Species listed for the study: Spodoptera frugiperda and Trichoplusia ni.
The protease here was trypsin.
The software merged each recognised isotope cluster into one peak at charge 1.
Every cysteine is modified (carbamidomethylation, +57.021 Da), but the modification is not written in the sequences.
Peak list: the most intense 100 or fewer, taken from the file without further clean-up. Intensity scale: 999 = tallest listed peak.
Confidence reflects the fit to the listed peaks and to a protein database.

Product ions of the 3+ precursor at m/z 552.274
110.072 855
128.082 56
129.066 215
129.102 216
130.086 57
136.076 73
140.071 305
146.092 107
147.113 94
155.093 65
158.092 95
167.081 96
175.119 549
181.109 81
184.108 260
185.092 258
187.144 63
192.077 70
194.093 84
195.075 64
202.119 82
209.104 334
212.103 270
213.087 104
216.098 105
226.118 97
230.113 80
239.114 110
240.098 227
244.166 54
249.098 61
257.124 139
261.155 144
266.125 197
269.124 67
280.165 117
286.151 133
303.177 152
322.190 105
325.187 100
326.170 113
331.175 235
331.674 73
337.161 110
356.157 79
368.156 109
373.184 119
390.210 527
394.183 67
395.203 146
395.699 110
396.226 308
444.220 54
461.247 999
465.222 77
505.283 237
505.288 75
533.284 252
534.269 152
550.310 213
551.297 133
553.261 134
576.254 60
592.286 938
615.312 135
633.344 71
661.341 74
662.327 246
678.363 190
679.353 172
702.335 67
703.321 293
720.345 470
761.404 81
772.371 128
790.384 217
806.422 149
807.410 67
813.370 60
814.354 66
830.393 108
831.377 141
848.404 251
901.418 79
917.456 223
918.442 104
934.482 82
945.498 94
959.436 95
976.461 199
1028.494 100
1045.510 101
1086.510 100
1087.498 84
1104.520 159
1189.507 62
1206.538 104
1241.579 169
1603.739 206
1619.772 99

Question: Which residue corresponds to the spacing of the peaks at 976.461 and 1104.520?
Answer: Measured gap 128.059 versus residue mass 128.059: a match to glutamine (Q).

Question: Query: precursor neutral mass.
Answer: First m/z − 1.00728, then × 3: 1653.800 Da.

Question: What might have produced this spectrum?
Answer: QTLAHQQQQMASQR (prob. 99%)

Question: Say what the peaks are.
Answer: 110.072: H immonium; 158.092: y1-NH3; 175.119: y1; 181.109: internal-AH-CO; 202.119: a2; 209.104: internal-AH; 212.103: b2-H2O; 213.087: b2-NH3; 216.098: internal-SQ; 230.113: b2; 257.124: internal-QQ; 266.125: internal-HQ; 286.151: y2-NH3; 303.177: y2; 322.190: internal-LAH; 325.187: b3-H2O; 326.170: b3-NH3; 331.175: b6-H2O²⁺; 331.674: b6-H2O²⁺ isotope; 337.161: internal-AHQ; 373.184: y3-NH3; 390.210: y3; 394.183: internal-HQQ; 395.203: b7-H2O²⁺; 395.699: b7-NH3²⁺; 396.226: b4-H2O; 444.220: y4-NH3; 461.247: y4; 465.222: internal-AHQQ; 533.284: b5-H2O; 534.269: b5-NH3; 592.286: y5; 661.341: b6-H2O; 662.327: b6-NH3; 679.353: b6; 702.335: y6-H2O; 703.321: y6-NH3; 720.345: y6; 790.384: b7-NH3; 807.410: b7; 830.393: y7-H2O; 831.377: y7-NH3; 848.404: y7; 917.456: b8-H2O; 918.442: b8-NH3; 959.436: y8-NH3; 976.461: y8; 1045.510: b9-H2O; 1086.510: y9-H2O; 1087.498: y9-NH3; 1104.520: y9; 1241.579: y10

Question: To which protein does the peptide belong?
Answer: Poly(U)-binding-splicing factor half pint isoform X1 (LOC118274125, A0A9R0DC93, Spodoptera frugiperda), residues 135 to 148; it is shared, with other genes numbering 2.

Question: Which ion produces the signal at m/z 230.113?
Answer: m/z 230.113: b2, the first 2 residues (QT), charge 1+.